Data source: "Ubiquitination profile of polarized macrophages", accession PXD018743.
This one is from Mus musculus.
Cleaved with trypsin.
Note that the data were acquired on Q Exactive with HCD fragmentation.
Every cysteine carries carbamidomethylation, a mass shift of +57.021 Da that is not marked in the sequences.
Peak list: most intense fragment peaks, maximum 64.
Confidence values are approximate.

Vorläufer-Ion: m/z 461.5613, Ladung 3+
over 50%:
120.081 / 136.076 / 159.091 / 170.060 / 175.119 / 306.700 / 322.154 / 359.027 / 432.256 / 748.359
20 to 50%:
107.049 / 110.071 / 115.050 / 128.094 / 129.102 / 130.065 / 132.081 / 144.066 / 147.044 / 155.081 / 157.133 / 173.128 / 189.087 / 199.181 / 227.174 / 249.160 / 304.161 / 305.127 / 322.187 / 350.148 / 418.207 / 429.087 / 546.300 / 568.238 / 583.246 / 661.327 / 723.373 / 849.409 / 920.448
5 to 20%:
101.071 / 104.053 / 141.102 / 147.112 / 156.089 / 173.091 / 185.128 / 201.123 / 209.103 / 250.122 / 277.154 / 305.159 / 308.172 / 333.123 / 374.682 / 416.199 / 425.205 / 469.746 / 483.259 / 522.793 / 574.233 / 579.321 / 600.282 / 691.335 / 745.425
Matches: {"WYLATSDK[GG]ER": "99%"}
Mass error: -0.4 ppm
Organism: Mus musculus
Precursor neutral mass: 1381.662 Da
Residues the ladder does not order: W1-Y2
Peak assignments:
  136.076 immonium Y
  159.091 immonium W
  175.119 y1+
  304.161 y2+
  322.154 a2+
  350.148 b2+
  374.682 y5++
  416.199 y6-H2O++
  425.205 y6++
  546.300 y3+
  661.327 y4+
  748.359 y5+
  849.409 y6+
  920.448 y7+